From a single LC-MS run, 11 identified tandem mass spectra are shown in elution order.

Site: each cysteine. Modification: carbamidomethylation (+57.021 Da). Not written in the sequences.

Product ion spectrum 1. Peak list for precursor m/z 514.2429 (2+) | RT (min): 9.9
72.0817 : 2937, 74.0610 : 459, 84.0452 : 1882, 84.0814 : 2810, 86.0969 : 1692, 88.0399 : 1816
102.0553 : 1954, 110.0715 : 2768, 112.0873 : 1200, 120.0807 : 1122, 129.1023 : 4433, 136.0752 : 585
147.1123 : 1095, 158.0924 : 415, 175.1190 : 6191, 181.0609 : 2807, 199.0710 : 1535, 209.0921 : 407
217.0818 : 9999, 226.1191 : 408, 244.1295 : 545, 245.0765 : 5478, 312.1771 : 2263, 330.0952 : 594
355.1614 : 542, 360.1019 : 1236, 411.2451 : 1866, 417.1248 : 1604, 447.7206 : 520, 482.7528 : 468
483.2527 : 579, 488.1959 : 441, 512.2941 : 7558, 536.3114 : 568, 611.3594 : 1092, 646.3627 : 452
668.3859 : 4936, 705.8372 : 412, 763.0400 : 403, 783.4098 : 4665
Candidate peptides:
- DEDGVTVHR | 99%
Monoisotopic mass: 1026.4730 Da | Organism: Myxococcus xanthus | Stretches of unproven order: D1-E2
Fragment assignments:
217.0818 a2
512.2941 y4
175.1190 y1
245.0765 b2
668.3859 y6
783.4098 y7
72.0817 V immonium
110.0715 H immonium
312.1771 y2
102.0553 E immonium
84.0452 E-18 immonium
411.2451 y3
88.0399 a1
417.1248 b4
360.1019 b3
112.0873 R-17 immonium
611.3594 y5
447.7206 y8-18(2+)
74.0610 T immonium
158.0924 y1-17

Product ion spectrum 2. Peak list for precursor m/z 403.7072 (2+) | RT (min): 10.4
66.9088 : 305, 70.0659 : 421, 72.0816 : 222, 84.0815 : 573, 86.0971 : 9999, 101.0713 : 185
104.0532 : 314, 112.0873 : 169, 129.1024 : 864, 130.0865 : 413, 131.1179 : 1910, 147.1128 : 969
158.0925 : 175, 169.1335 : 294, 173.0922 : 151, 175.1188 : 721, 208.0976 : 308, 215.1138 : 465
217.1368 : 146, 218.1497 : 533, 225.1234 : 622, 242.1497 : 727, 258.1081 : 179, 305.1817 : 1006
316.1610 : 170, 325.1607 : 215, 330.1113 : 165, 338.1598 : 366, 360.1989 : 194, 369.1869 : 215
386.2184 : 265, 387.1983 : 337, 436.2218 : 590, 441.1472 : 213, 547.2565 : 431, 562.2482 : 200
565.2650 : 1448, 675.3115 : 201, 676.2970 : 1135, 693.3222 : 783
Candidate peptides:
- LQEMSAK | 99%
Monoisotopic mass: 805.4004 Da | Organism: Myxococcus xanthus | Stretches of unproven order: none
Fragment assignments:
86.0971 L/I immonium
565.2650 y5
676.2970 y6-17
305.1817 y3
147.1128 y1
129.1024 y1-18
693.3222 y6
242.1497 b2
225.1234 b2-17
436.2218 y4
84.0815 K-17 immonium
218.1497 y2
547.2565 y5-18
130.0865 y1-17
338.1598 y6-18(2+)
104.0532 M immonium
675.3115 y6-18
101.0713 Q immonium
258.1081 int(QE)

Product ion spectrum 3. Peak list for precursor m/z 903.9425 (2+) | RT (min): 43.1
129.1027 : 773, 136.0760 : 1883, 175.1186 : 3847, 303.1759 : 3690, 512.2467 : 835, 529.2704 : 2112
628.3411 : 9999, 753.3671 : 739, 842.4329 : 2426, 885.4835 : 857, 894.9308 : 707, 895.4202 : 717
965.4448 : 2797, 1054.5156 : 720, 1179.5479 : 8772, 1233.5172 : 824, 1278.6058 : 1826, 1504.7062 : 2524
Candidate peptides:
- AAYFSGRPDVDVPEQR | 90%
Monoisotopic mass: 1805.8697 Da | Organism: Myxococcus xanthus | Stretches of unproven order: A1-R7, P8-D9, V10-D11, P13-E14
Fragment assignments:
628.3411 y5
1179.5479 b11
175.1186 y1
303.1759 y2
965.4448 b9
1504.7062 b14
842.4329 y7
529.2704 y4
136.0760 Y immonium
1278.6058 b12
512.2467 y4-17
753.3671 b7
1054.5156 y9
895.4202 prec-17(2+)
894.9308 prec-18(2+)

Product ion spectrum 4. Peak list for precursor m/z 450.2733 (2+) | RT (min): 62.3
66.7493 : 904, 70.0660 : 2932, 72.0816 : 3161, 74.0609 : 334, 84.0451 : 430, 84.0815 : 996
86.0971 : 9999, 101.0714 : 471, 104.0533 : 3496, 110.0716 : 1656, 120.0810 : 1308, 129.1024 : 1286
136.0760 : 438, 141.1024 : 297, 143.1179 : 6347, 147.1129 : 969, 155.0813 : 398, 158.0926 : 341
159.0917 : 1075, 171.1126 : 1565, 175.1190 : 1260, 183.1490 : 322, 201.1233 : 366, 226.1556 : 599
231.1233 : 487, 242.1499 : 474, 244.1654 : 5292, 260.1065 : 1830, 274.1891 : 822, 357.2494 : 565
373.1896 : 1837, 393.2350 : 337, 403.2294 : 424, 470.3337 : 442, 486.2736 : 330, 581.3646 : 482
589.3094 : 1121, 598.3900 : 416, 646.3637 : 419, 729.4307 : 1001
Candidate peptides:
- GLMQIIPK | 99%
Monoisotopic mass: 898.5310 Da | Organism: Myxococcus xanthus | Stretches of unproven order: G1-L2
Fragment assignments:
86.0971 L/I immonium
143.1179 a2
244.1654 y2
104.0533 M immonium
70.0660 P immonium
373.1896 int(LMQ)
260.1065 int(MQ)
171.1126 b2
129.1024 y1-18
729.4307 y6
84.0815 K-17 immonium
147.1129 y1
226.1556 y2-18
357.2494 y3
581.3646 y5-17
242.1499 int(QI)
101.0714 Q immonium
470.3337 y4
84.0451 Q-17 immonium
598.3900 y5
486.2736 int(LMQI)

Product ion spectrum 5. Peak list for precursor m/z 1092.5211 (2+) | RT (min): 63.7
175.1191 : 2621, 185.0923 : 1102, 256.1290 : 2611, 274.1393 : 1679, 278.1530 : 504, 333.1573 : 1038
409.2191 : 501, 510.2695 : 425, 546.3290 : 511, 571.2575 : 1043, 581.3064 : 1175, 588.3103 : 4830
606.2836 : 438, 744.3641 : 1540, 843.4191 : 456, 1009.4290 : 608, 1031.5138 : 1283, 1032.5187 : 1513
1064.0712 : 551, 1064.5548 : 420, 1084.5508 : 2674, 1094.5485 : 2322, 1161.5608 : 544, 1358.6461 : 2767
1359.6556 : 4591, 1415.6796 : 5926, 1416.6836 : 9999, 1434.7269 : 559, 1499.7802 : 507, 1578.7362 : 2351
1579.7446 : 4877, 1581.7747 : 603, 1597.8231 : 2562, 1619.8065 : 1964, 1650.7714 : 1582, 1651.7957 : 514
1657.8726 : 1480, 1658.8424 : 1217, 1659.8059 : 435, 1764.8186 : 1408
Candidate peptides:
- TTAFNAYGPTESTVYATYAR | 99%
Monoisotopic mass: 2183.0171 Da | Organism: Myxococcus xanthus | Stretches of unproven order: T1-A3, F4-A6, P9-E11, S12-T13, Y18-A19
Fragment assignments:
1416.6836 y13 M+1
1415.6796 y13
1359.6556 y12 M+1
1358.6461 y12
175.1191 y1
256.1290 b3-18
1578.7362 y14
274.1393 b3
744.3641 y6
1032.5187 y9 M+1
1031.5138 y9
581.3064 y5
185.0923 b2-18
333.1573 int(AFN)
409.2191 y3
843.4191 y7
606.2836 b6
510.2695 y4

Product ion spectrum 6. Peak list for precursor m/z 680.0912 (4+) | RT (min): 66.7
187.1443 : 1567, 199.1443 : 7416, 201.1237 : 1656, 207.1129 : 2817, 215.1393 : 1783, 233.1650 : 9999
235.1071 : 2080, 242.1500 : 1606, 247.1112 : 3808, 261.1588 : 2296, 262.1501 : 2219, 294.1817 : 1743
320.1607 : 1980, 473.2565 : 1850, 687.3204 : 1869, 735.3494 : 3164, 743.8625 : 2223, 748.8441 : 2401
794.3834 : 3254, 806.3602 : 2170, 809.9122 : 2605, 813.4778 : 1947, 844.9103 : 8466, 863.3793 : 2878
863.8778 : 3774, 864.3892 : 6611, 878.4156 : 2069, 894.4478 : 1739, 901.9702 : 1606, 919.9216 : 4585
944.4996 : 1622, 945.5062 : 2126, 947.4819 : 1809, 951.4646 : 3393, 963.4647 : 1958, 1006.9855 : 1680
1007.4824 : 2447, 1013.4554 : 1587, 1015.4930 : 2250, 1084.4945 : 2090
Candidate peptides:
- FIGAEGIQNVTTLSDYKDREFGEK | 90%
Monoisotopic mass: 2716.3344 Da | Organism: Myxococcus xanthus | Stretches of unproven order: F1-I2, G3-I7, S14-K24
Fragment assignments:
233.1650 a2
844.9103 y14(2+)
951.4646 y16(2+)
794.3834 y13(2+)
735.3494 y12-17(2+)
1007.4824 y17-17(2+) M+1
261.1588 b2
1015.4930 y17(2+)
743.8625 y12(2+)
687.3204 y11(2+)
894.4478 y15(2+)
1006.9855 y17-17(2+)
242.1500 int(IGA)

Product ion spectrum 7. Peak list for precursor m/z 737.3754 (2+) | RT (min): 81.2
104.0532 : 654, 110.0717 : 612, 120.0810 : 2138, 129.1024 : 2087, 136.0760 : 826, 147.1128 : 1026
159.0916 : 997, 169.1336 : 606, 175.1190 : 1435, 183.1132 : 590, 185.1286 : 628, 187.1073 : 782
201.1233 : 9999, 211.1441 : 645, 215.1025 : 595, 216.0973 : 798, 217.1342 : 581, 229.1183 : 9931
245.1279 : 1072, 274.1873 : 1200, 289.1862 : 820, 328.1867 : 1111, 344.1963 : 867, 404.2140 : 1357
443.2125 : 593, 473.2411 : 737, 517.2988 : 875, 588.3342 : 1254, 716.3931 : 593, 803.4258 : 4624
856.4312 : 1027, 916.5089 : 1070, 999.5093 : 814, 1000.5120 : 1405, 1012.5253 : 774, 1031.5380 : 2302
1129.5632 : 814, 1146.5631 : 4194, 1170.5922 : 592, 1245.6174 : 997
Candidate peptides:
- DLVDDLSQALDAAK | 99%
Monoisotopic mass: 1472.7359 Da | Organism: Myxococcus xanthus | Stretches of unproven order: D1-L2
Fragment assignments:
201.1233 a2
229.1183 b2
803.4258 y8
1146.5631 y11
1031.5380 y10
129.1024 y1-18
404.2140 y4
588.3342 y6
328.1867 b3
916.5089 y9
147.1128 y1
517.2988 y5
289.1862 y3
216.0973 int(SQ)
187.1073 int(VD-28)
185.1286 int(AL)
215.1025 int(VD)
443.2125 b4
716.3931 y7

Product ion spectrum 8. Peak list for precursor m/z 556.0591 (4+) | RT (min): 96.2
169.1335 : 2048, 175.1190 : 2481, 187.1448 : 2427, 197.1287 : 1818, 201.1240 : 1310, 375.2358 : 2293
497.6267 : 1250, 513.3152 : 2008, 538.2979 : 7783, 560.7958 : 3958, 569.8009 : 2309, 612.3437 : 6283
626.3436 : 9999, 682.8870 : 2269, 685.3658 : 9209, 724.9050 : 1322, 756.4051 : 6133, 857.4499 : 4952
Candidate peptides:
- RGEIRDNLPSLLTAFYLSR | 90%
Monoisotopic mass: 2220.2015 Da | Organism: Myxococcus xanthus | Stretches of unproven order: R1-S10, L17-S18
Fragment assignments:
626.3436 b11(2+)
685.3658 y5
538.2979 y4
756.4051 y6
857.4499 y7
560.7958 b10-18(2+)
175.1190 y1
569.8009 b10(2+)
375.2358 y3
682.8870 b12(2+)
201.1240 int(SL)

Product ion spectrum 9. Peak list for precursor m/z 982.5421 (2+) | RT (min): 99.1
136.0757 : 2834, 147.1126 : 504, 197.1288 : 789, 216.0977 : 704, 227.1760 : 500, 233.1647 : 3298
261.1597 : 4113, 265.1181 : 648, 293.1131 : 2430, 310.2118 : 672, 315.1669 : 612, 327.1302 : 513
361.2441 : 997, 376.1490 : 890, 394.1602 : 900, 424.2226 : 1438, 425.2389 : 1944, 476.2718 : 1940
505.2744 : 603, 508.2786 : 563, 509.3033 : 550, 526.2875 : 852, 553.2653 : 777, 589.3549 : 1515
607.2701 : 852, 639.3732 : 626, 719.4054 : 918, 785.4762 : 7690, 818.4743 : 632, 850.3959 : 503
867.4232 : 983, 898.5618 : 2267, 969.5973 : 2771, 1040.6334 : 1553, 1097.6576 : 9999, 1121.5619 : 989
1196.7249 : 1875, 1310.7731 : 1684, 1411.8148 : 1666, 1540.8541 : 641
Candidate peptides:
- FLYETNVGAALPVIDTLK | 99%
Monoisotopic mass: 1963.0666 Da | Organism: Myxococcus xanthus | Stretches of unproven order: F1-L2, P12-V13, T16-L17
Fragment assignments:
1097.6576 y11
785.4762 y7
261.1597 b2
233.1647 a2
136.0757 Y immonium
969.5973 y9
293.1131 int(YE)
898.5618 y8
425.2389 int(PVID)
476.2718 y4
1196.7249 y12
1310.7731 y13
1411.8148 y14
1040.6334 y10
589.3549 y5
424.2226 b3
361.2441 y3
867.4232 b7
394.1602 int(YET)
376.1490 int(YET-18)
526.2875 int(PVIDT)
197.1288 int(PV)
553.2653 b4
216.0977 int(TN)
310.2118 int(LPV)
265.1181 int(YE-28)
1540.8541 y15
639.3732 int(PVIDTL)
315.1669 int(TNV)
147.1126 y1
850.3959 b7-17

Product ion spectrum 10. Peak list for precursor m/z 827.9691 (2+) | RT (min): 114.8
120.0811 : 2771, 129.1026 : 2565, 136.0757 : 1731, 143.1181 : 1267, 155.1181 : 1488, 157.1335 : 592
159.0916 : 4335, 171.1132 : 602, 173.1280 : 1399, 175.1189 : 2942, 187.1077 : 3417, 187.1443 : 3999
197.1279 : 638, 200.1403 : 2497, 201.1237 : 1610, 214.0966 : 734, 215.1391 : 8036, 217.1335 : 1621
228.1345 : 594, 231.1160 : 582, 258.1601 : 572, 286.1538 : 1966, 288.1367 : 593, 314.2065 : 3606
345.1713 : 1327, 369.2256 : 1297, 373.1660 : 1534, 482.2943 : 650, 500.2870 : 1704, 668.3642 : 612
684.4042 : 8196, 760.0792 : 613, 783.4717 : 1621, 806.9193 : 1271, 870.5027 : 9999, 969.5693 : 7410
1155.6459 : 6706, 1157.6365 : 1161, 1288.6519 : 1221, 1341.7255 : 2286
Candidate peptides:
- TLVWWVSVPGEILR | 99%
Monoisotopic mass: 1653.9243 Da | Organism: Myxococcus xanthus | Stretches of unproven order: T1-L2, P9-L13
Fragment assignments:
870.5027 y8
684.4042 y6
215.1391 b2
969.5693 y9
1155.6459 y10
159.0916 W immonium
187.1443 a2
314.2065 b3
187.1077 int(VS)
175.1189 y1
1341.7255 y11
286.1538 int(VW)
500.2870 b4
783.4717 y7
373.1660 int(WW)
345.1713 int(WW-28)
197.1279 b2-18
258.1601 int(VW-28)

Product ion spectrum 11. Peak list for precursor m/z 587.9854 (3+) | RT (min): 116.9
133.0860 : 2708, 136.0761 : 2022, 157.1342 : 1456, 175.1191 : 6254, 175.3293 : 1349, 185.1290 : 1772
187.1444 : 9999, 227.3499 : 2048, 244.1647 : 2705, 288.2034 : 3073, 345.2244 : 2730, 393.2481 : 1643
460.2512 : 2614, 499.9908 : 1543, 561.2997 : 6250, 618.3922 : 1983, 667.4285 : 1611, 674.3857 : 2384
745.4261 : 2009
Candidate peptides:
- LALYQDLEAALTDVAR | 90%
Monoisotopic mass: 1760.9309 Da | Organism: Myxococcus xanthus | Stretches of unproven order: L1-A2, L3-A9, V14-A15
Fragment assignments:
175.1191 y1
561.2997 y5
345.2244 y3
460.2512 y4
674.3857 y6
136.0761 Y immonium
745.4261 y7
185.1290 b2
157.1342 a2

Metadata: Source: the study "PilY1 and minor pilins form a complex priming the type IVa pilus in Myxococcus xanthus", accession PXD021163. The sample was taken from Myxococcus xanthus DK 1622. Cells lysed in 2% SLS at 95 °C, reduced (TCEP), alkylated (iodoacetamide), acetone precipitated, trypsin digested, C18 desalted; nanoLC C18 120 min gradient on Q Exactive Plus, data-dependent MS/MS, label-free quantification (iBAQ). Recorded for this sample: strain: DK1622 derivative. The peptides come from proteins digested with trypsin.